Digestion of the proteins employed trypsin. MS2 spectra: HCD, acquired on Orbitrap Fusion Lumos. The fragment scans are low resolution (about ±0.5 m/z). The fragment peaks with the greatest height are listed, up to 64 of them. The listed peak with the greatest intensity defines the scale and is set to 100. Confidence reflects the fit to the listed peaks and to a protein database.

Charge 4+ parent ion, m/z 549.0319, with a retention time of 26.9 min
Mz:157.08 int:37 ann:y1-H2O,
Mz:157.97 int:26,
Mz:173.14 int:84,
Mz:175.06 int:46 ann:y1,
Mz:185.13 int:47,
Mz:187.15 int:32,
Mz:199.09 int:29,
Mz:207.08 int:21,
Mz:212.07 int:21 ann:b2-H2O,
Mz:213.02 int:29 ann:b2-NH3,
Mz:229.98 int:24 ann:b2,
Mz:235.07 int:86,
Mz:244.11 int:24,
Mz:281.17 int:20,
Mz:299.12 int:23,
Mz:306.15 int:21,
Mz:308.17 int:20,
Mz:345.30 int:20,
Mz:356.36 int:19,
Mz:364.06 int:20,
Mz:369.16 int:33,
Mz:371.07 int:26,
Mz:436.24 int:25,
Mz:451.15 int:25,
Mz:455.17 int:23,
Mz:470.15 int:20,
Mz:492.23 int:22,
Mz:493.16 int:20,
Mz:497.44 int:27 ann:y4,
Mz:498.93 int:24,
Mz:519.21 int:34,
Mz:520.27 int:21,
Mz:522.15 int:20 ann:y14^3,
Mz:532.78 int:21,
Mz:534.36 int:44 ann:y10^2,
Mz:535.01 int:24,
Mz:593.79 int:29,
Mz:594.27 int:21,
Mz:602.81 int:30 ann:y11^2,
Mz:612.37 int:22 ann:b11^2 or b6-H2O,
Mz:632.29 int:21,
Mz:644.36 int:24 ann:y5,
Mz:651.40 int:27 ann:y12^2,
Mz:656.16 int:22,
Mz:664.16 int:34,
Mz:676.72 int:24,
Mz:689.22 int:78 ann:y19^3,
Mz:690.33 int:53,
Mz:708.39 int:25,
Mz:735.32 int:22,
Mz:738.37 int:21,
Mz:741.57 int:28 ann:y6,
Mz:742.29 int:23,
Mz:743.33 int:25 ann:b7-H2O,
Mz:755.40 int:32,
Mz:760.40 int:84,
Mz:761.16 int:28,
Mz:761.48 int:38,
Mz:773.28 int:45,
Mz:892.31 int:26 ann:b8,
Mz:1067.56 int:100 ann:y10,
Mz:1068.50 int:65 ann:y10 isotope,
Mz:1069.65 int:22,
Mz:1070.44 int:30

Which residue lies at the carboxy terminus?
Arginine, i.e. R.

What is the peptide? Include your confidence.
QTLSSIMMPHPASAPFGHKR
Posterior probability: 0.99